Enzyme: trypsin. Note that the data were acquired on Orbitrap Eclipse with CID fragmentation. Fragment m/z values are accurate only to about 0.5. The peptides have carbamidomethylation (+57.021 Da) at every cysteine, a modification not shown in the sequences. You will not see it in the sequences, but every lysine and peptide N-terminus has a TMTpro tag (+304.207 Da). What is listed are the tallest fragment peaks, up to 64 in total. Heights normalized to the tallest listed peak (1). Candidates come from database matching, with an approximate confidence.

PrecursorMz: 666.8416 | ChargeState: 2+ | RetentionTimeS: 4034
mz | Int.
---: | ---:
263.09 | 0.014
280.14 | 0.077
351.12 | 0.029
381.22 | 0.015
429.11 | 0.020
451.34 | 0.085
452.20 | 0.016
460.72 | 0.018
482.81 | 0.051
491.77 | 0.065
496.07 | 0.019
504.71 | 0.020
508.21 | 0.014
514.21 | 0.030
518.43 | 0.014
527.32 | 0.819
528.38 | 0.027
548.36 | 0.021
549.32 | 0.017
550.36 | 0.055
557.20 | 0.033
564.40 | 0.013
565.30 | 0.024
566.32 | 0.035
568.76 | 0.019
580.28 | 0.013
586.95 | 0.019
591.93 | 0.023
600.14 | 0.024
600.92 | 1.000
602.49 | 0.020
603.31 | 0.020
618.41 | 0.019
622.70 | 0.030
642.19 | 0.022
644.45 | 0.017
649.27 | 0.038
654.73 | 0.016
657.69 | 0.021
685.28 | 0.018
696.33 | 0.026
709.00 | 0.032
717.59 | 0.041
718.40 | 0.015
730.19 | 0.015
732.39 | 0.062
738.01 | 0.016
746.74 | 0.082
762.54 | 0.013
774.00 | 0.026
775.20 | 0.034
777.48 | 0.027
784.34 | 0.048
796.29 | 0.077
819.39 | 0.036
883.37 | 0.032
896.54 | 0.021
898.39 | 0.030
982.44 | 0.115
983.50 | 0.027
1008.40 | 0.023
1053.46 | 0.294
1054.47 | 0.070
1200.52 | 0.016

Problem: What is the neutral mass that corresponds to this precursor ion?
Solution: It is 1331.669 Da, since (m/z − 1.00728) × 2 gives that value.

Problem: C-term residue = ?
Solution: Asparagine (N)

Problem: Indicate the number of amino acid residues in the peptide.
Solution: Residue count: 9.

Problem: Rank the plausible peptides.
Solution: NALESYAFN
How sure: almost certain

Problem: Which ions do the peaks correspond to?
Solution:
280.14: y2
351.12: y3
514.21: y4
732.39: b4
819.39: b5
982.44: b6
1053.46: b7
1200.52: b8
983.50: b6 M+1
1054.47: b7 M+1

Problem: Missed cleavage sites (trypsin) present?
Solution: Zero missed sites.